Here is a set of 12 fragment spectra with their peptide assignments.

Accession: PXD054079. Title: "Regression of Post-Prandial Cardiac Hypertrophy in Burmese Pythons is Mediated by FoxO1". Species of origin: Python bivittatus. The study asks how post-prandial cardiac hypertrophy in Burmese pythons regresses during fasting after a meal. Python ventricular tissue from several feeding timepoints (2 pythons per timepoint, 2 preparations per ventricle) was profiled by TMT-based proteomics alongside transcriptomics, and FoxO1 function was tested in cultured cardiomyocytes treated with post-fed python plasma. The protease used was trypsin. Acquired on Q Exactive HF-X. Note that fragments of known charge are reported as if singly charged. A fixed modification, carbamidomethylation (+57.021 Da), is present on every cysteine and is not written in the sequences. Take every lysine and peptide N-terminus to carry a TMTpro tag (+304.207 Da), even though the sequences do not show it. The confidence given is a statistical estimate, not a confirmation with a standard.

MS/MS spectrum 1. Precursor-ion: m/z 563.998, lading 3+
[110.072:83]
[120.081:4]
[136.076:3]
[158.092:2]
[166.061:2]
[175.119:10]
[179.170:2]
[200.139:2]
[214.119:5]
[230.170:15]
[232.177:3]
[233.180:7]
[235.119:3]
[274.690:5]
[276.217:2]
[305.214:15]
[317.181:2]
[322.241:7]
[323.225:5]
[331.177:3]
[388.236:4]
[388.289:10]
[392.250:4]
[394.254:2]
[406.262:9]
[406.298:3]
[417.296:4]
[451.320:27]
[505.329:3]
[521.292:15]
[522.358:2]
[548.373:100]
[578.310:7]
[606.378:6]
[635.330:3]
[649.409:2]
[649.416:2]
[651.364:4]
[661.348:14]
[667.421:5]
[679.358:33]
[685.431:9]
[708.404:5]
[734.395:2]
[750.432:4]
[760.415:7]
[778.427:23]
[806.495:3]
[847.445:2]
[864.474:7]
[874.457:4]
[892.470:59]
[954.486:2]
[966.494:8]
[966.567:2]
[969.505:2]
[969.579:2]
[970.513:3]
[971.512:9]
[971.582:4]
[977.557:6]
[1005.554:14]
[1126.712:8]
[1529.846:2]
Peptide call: TDGTVNIHPK (prob. 0.99)
Modified residues: only the fixed ones; Molecular formula: C62[13C]14H126N16[15N]4O22; Matched intensity: 73%; Protein: ATP-dependent DNA/RNA helicase DHX36 (DHX36, A0A9F2R163); Protein positions: 848-857; Organism: Python bivittatus; Measured neutral mass: 1688.972 Da; Order not fixed by the main ion series: none
Peak assignments: imm(H) (110.072), VN internal (214.119), HP internal (235.119), y2++ (274.690), intact tag (305.214), b1 (406.262), y1 (451.320), b2 (521.292), y2 (548.373), b3 (578.310), a4 (651.364), b4-H2O (661.348), y3-H2O (667.421), b4 (679.358), y3 (685.431), a5 (750.432), b5-H2O (760.415), b5 (778.427), a6 (864.474), b6-H2O (874.457), b6 (892.470), a7 (977.557), b7 (1005.554)

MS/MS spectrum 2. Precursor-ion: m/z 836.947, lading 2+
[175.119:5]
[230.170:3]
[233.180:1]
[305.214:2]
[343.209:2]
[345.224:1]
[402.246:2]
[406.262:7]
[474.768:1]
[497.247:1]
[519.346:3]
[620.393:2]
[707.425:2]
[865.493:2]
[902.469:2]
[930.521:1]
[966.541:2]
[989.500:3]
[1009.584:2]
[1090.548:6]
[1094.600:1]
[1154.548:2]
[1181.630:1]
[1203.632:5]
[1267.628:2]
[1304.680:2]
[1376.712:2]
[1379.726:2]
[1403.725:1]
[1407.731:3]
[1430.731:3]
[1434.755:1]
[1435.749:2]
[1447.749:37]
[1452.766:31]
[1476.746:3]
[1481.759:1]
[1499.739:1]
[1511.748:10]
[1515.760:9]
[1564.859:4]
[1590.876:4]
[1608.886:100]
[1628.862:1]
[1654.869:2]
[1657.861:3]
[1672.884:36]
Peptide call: TITSGTTQSM[Oxidation]AVR (prob. 0.90)
Modified residues: oxidation on M10; Molecular formula: C62[13C]7H122N18[15N]2O25S; Matched intensity: 27%; Protein: Serine/threonine-protein phosphatase 6 regulatory subunit 1 isoform X1 (PPP6R1, A0A9F5IG06); Protein positions: 681-693; Organism: Python bivittatus; Measured neutral mass: 1671.879 Da; Order not fixed by the main ion series: G5-T6, A11-V12
Peak assignments: y1 (175.119), intact tag (305.214), y3 (345.224), b1 (406.262), b2 (519.346), b3 (620.393), b4 (707.425), b6 (865.493), y9-CH4SO (902.469), b7 (966.541), y10-CH4SO (989.500), y11-CH4SO (1090.548), b8 (1094.600), y11 (1154.548), b9 (1181.630), y12-CH4SO (1203.632), y12 (1267.628), b12-NH3 (1481.759), p (1672.884)

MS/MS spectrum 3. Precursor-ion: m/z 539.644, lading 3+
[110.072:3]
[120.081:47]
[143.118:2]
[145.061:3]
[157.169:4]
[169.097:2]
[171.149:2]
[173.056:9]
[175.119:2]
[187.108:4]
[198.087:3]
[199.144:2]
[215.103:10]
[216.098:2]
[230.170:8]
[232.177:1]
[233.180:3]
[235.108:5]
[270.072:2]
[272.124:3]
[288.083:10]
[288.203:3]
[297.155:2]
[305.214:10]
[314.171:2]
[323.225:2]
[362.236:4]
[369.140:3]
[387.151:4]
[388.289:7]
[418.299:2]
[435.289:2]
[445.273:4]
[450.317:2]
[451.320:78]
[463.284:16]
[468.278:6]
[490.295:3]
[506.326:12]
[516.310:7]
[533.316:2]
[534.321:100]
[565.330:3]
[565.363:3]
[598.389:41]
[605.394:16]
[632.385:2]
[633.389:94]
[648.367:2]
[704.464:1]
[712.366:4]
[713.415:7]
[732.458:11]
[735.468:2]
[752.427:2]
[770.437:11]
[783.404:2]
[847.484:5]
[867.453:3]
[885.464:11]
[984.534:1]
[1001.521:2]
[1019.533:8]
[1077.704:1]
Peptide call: GTAVVDGDFK (prob. 0.99)
Modified residues: only the fixed ones; Molecular formula: C60[13C]14H119N13[15N]4O22; Matched intensity: 86%; Protein: Thioredoxin-dependent peroxide reductase, mitochondrial (PRDX3, A0A9F2QC88); Protein positions: 76-85; Organism: Python bivittatus; Measured neutral mass: 1615.910 Da; Order not fixed by the main ion series: none
Peak assignments: imm(F) (120.081), DG-CO internal (145.061), VV-CO internal (171.149), DG internal (173.056), VD-CO internal (187.108), VV internal (199.144), VD internal (215.103), VDG internal (272.124), DGD internal (288.083), intact tag (305.214), VVD internal (314.171), b1 (362.236), VDGD internal (387.151), a2 (435.289), b2-H2O (445.273), y1 (451.320), b2 (463.284), a3 (506.326), b3-H2O (516.310), b3 (534.321), y2 (598.389), a4 (605.394), b4 (633.389), a5 (704.464), y3 (713.415), b5 (732.458), y4-H2O (752.427), y4 (770.437), b6 (847.484), y5-H2O (867.453), y5 (885.464), y6 (984.534), b8-H2O (1001.521), b8 (1019.533)

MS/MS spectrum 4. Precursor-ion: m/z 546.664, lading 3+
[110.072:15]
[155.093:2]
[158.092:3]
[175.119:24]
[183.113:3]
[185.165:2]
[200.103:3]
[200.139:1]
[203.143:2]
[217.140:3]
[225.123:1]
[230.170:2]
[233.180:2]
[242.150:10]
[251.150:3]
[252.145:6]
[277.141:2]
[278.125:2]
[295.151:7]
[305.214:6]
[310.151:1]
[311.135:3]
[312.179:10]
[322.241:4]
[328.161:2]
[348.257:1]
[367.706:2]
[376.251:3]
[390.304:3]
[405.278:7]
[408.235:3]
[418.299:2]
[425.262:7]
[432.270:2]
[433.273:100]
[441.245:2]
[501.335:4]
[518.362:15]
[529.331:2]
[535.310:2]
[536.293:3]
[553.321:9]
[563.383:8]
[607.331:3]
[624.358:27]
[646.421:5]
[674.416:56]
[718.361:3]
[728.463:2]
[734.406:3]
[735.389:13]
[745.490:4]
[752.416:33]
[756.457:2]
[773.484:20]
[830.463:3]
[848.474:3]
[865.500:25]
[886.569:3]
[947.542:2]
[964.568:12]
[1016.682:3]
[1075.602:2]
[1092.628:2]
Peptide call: QIQVLQAQLHR (prob. 0.99)
Modified residues: only the fixed ones; Molecular formula: C66[13C]7H125N21[15N]2O19; Matched intensity: 85%; Protein: Sarcolemmal membrane-associated protein (SLMAP, A0A9F2QB94); Protein positions: 562-572; Organism: Python bivittatus; Measured neutral mass: 1636.970 Da; Order not fixed by the main ion series: none
Peak assignments: imm(H) (110.072), y1-NH3 (158.092), y1 (175.119), QA internal (200.103), IQ internal (242.150), LH internal (251.150), y2-NH3 (295.151), intact tag (305.214), y2 (312.179), QAQ internal (328.161), a1 (405.278), y3-NH3 (408.235), y3 (425.262), b1 (433.273), LQAQ internal (441.245), a2 (518.362), b2-NH3 (529.331), y4-H2O (535.310), y4-NH3 (536.293), y4 (553.321), y5-NH3 (607.331), y5 (624.358), a3 (646.421), b3 (674.416), y6-NH3 (735.389), a4 (745.490), y6 (752.416), b4-NH3 (756.457), b4 (773.484), y7-NH3 (848.474), y7 (865.500), b5 (886.569), y8-NH3 (947.542), y8 (964.568), y9-NH3 (1075.602), y9 (1092.628)

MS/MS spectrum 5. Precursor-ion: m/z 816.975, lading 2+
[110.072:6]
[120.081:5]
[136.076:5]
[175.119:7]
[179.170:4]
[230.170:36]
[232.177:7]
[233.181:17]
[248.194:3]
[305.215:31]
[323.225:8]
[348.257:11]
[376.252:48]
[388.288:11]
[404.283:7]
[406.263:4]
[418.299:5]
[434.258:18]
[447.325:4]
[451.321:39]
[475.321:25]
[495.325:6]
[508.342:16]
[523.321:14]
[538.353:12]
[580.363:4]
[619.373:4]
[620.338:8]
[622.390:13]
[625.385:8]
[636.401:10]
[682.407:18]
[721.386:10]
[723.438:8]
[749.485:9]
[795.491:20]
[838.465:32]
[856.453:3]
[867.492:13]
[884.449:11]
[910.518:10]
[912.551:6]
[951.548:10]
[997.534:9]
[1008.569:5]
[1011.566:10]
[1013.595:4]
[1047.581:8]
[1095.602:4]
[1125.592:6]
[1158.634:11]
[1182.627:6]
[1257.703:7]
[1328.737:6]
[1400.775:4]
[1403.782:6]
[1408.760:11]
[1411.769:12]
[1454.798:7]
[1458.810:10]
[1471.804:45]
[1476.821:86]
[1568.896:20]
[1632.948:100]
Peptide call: AVFTDLGSSK (prob. 0.99)
Modified residues: only the fixed ones; Molecular formula: C61[13C]14H123N13[15N]4O22; Matched intensity: 47%; Protein: Dedicator of cytokinesis protein 1 (LOC103052032, A0A9F5IN89); Protein positions: 368-377; Organism: Python bivittatus; Measured neutral mass: 1631.935 Da; Order not fixed by the main ion series: none
Peak assignments: imm(F) (120.081), intact tag (305.215), a1 (348.257), b1 (376.252), a2 (447.325), y1 (451.321), b2 (475.321), y2 (538.353), b3 (622.390), y3 (625.385), y4 (682.407), b4 (723.438), y5 (795.491), b5 (838.465), y6 (910.518), b6 (951.548), b7 (1008.569), y7 (1011.566), b8 (1095.602), y8 (1158.634), b9 (1182.627), y9 (1257.703), p (1632.948)

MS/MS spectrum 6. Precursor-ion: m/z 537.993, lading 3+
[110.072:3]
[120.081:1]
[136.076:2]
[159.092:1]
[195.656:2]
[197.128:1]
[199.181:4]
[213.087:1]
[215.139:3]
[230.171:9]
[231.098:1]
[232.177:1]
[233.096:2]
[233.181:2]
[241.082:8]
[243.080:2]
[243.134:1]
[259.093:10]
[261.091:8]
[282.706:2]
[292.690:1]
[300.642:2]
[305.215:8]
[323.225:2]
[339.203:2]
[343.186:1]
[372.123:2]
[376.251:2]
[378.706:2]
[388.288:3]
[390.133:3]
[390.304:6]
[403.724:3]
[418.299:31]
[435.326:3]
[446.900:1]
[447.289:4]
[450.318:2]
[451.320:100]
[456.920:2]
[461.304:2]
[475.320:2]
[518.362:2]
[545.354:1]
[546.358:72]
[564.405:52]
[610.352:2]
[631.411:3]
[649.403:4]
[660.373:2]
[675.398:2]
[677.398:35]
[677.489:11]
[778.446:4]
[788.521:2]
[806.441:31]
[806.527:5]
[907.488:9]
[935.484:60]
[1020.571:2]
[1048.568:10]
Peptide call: IQMEELIK (prob. 0.99)
Modified residues: only the fixed ones; Molecular formula: C60[13C]14H128N12[15N]4O20S; Matched intensity: 87%; Protein: Plectin isoform X1 (LOC103048428, A0A9F3QTW4); Protein positions: 2235-2242; Organism: Python bivittatus; Measured neutral mass: 1610.957 Da; Order not fixed by the main ion series: none
Peak assignments: EL-CO internal (215.139), EE-CO internal (231.098), ME-CO internal (233.096), EE-H2O internal (241.082), ME-H2O internal (243.080), EL internal (243.134), EE internal (259.093), ME internal (261.091), y2++ (282.706), intact tag (305.215), MEE-H2O internal (372.123), MEE internal (390.133), a1 (390.304), b1 (418.299), y1 (451.320), a2 (518.362), b2 (546.358), y2 (564.405), a3 (649.403), b3-NH3 (660.373), b3 (677.398), y3 (677.489), a4 (778.446), y4-H2O (788.521), b4 (806.441), y4 (806.527), a5 (907.488), b5 (935.484), a6 (1020.571), b6 (1048.568)

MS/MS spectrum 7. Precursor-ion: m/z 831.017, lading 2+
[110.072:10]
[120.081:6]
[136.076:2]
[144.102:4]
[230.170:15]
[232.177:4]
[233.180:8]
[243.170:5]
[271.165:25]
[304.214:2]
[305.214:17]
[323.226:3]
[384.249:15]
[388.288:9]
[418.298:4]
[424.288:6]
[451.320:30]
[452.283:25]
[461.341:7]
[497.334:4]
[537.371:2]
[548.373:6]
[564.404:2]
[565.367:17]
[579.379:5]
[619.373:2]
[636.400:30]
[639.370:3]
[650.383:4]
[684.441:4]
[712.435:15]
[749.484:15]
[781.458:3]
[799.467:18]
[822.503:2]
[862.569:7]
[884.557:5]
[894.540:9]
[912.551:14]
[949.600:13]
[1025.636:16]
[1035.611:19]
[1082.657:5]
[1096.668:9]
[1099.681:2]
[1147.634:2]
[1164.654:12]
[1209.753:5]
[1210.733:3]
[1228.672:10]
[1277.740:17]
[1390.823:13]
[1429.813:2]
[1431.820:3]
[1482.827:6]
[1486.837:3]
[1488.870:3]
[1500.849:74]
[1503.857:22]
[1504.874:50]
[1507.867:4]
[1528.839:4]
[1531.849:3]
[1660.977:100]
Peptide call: FLFSLLGQK (prob. 0.99)
Modified residues: only the fixed ones; Molecular formula: C68[13C]14H131N13[15N]4O18; Matched intensity: 37%; Protein: Aminoacyl tRNA synthase complex-interacting multifunctional protein 2 (AIMP2, A0A9F5IHF5); Protein positions: 181-189; Organism: Python bivittatus; Measured neutral mass: 1660.019 Da; Order not fixed by the main ion series: none
Peak assignments: imm(F) (120.081), intact tag (305.214), a1 (424.288), y1 (451.320), b1 (452.283), a2 (537.371), b2 (565.367), y2 (579.379), y3-NH3 (619.373), y3 (636.400), a3 (684.441), b3 (712.435), y4 (749.484), b4-H2O (781.458), b4 (799.467), p-NH3++ (822.503), y5 (862.569), a5 (884.557), b5-H2O (894.540), b5 (912.551), y6 (949.600), b6 (1025.636), b7 (1082.657), y7 (1096.668), y8 (1209.753)

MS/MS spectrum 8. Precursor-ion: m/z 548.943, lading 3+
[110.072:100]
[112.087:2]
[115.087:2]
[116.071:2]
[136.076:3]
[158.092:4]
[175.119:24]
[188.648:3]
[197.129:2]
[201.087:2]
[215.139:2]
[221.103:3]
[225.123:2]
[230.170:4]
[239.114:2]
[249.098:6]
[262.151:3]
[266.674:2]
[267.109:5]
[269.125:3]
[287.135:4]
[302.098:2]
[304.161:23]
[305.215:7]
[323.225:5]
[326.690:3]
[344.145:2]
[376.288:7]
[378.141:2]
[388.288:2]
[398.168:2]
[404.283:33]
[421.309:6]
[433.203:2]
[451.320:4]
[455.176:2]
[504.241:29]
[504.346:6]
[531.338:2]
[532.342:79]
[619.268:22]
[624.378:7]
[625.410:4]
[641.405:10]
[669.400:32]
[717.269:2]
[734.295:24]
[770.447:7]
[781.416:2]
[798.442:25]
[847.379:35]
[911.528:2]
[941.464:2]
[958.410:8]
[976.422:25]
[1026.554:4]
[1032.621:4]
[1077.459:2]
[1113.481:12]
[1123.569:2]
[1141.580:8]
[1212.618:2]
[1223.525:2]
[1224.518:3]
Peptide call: VQHELDDAEER (prob. 0.99)
Modified residues: only the fixed ones; Molecular formula: C62[13C]7H110N18[15N]2O26; Matched intensity: 89%; Protein: Myosin-7B isoform X2 (MYH7B, A0A9F2N8N5); Protein positions: 1907-1917; Organism: Python bivittatus; Measured neutral mass: 1643.807 Da; Order not fixed by the main ion series: none
Peak assignments: imm(H) (110.072), imm(R-NH3) (112.087), y1-NH3 (158.092), y1 (175.119), AE internal (201.087), HE-CO internal (239.114), HE-H2O internal (249.098), HE internal (267.109), y2-NH3 (287.135), DDA internal (302.098), y2 (304.161), intact tag (305.215), b3-NH3++ (326.690), LDD internal (344.145), a1 (376.288), b1 (404.283), y3 (433.203), y4 (504.241), a2 (504.346), b2 (532.342), y5 (619.268), a3 (641.405), b3 (669.400), y6-NH3 (717.269), y6 (734.295), a4 (770.447), b4-NH3 (781.416), b4 (798.442), y7 (847.379), b5 (911.528), y8-H2O (958.410), y8 (976.422), b6 (1026.554), y9 (1113.481), b7-H2O (1123.569), b7 (1141.580), b8 (1212.618), y10-H2O (1223.525), y10-NH3 (1224.518)

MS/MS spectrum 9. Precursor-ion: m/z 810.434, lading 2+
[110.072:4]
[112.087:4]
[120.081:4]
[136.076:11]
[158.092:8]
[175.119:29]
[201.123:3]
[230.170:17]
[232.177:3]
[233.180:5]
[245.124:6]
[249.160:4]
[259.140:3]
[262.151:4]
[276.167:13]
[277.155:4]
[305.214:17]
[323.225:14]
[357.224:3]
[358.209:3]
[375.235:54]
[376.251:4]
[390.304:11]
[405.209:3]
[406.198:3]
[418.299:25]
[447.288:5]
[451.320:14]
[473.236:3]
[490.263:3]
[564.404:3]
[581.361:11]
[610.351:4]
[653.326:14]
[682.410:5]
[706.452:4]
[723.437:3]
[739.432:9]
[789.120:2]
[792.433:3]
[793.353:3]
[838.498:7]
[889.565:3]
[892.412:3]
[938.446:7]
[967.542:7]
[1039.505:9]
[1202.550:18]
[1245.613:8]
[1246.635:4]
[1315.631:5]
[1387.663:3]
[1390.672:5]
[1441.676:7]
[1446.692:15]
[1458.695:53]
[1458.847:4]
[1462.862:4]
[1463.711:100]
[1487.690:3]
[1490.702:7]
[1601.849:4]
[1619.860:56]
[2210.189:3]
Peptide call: LYTGVEYDLSR (prob. 0.99)
Modified residues: only the fixed ones; Molecular formula: C67[13C]7H115N15[15N]2O23; Matched intensity: 44%; Protein: Proteasome activator complex subunit 4 (PSME4, A0A9F5IPF2); Protein positions: 1026-1036; Organism: Python bivittatus; Measured neutral mass: 1618.853 Da; Order not fixed by the main ion series: none
Peak assignments: imm(R-NH3) (112.087), imm(Y) (136.076), y1-NH3 (158.092), y1 (175.119), y2-NH3 (245.124), y2 (262.151), intact tag (305.214), y3-H2O (357.224), y3-NH3 (358.209), y3 (375.235), a1 (390.304), b1 (418.299), y4-NH3 (473.236), y4 (490.263), b2 (581.361), y5 (653.326), b3 (682.410), b4 (739.432), b5 (838.498), b6 (967.542), y9 (1039.505), p (1619.860)

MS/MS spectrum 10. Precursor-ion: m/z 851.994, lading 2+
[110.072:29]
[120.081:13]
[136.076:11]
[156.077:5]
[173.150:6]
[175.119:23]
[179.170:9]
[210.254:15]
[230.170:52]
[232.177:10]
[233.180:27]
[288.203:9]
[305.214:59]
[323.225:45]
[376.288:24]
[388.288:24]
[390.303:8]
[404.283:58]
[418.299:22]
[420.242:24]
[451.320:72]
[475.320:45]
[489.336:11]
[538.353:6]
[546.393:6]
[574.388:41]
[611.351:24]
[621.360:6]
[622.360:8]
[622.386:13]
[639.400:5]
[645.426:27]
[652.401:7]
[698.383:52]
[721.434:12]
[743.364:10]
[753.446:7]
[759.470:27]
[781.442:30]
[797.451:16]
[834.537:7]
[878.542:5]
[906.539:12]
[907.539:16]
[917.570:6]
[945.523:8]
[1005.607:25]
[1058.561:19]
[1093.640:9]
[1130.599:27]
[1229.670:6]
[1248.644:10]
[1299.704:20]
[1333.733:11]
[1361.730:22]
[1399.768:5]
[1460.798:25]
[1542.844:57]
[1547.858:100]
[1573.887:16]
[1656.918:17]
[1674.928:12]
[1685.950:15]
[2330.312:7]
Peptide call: VAVANFVSCK (prob. 0.99)
Modified residues: only the fixed ones; Molecular formula: C64[13C]14H129N15[15N]4O20S; Matched intensity: 40%; Protein: Lethal(2) giant larvae protein homolog 2 isoform X1 (LLGL2, A0A9F5ISU3); Protein positions: 775-784; Organism: Python bivittatus; Measured neutral mass: 1701.973 Da; Order not fixed by the main ion series: none
Peak assignments: imm(F) (120.081), intact tag (305.214), a1 (376.288), b1 (404.283), y1 (451.320), b2 (475.320), a3 (546.393), b3 (574.388), y2 (611.351), b4 (645.426), y3 (698.383), b5 (759.470), y4 (797.451), a6 (878.542), b6 (906.539), b7 (1005.607), y6 (1058.561), y9 (1299.704)

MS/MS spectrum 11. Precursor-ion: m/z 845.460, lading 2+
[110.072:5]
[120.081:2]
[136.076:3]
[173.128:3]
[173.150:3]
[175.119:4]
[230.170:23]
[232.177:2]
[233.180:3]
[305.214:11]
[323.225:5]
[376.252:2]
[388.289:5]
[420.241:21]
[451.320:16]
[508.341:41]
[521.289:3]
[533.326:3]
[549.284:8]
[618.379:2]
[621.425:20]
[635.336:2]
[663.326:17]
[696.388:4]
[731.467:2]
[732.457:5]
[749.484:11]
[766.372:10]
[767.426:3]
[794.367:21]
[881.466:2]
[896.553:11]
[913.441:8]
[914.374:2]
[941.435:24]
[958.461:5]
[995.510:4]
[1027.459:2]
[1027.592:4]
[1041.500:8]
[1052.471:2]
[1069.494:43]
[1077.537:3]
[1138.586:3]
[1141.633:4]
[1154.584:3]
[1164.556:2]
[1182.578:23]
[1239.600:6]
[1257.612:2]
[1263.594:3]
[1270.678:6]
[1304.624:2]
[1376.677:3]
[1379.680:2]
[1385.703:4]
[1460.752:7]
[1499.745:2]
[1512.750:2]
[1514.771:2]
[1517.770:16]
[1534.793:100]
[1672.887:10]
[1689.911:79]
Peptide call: DENMFQIGK (prob. 0.99)
Modified residues: only the fixed ones; Molecular formula: C62[13C]14H122N14[15N]4O22S; Matched intensity: 62%; Protein: Activated RNA polymerase II transcriptional coactivator p15 (SUB1, A0A9F2Q450); Protein positions: 64-72; Organism: Python bivittatus; Measured neutral mass: 1688.905 Da; Order not fixed by the main ion series: none
Peak assignments: imm(F) (120.081), intact tag (305.214), b1 (420.241), y1 (451.320), y2 (508.341), a2 (521.289), b2 (549.284), y3 (621.425), a3 (635.336), b3 (663.326), y4-NH3 (732.457), y4 (749.484), a4 (766.372), b4 (794.367), y5 (896.553), a5 (913.441), b5 (941.435), y6 (1027.592), a6 (1041.500), b6-NH3 (1052.471), b6 (1069.494), y7 (1141.633), a7 (1154.584), b7 (1182.578), b8 (1239.600), y8 (1270.678), p (1689.911)

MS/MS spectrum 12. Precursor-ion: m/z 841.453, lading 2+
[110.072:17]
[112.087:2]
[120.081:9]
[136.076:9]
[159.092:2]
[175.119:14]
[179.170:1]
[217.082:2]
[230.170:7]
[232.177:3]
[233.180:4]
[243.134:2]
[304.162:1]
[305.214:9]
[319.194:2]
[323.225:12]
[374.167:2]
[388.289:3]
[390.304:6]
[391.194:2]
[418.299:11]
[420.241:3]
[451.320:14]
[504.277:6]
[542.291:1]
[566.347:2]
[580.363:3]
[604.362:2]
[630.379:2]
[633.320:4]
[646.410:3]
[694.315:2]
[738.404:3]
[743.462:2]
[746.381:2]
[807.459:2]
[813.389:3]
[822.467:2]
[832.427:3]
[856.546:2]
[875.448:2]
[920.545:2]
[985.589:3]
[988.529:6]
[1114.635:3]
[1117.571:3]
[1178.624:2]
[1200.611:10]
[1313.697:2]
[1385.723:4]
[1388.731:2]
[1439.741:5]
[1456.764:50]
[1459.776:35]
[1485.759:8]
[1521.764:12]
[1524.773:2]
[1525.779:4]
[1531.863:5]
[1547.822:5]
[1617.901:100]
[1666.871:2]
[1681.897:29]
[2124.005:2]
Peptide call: LM[Oxidation]ELLEEISER (prob. 0.90)
Modified residues: oxidation on M2; Molecular formula: C66[13C]7H125N15[15N]2O25S; Matched intensity: 26%; Protein: GPI alpha-1,4-mannosyltransferase I, catalytic subunit (LOC103060469, A0A9F5J978); Protein positions: 580-590; Organism: Python bivittatus; Measured neutral mass: 1680.891 Da; Order not fixed by the main ion series: none
Peak assignments: imm(R-NH3) (112.087), y1 (175.119), y2 (304.162), intact tag (305.214), y3-NH3 (374.167), a1 (390.304), y3 (391.194), b1 (418.299), y4 (504.277), b3-CH4SO (630.379), y5 (633.320), b4-CH4SO (743.462), b4 (807.459), b5-CH4SO (856.546), y7 (875.448), b5 (920.545), b6-CH4SO (985.589), y8 (988.529), b7-CH4SO (1114.635), y9 (1117.571), b7 (1178.624), y10-CH4SO (1200.611), p (1681.897)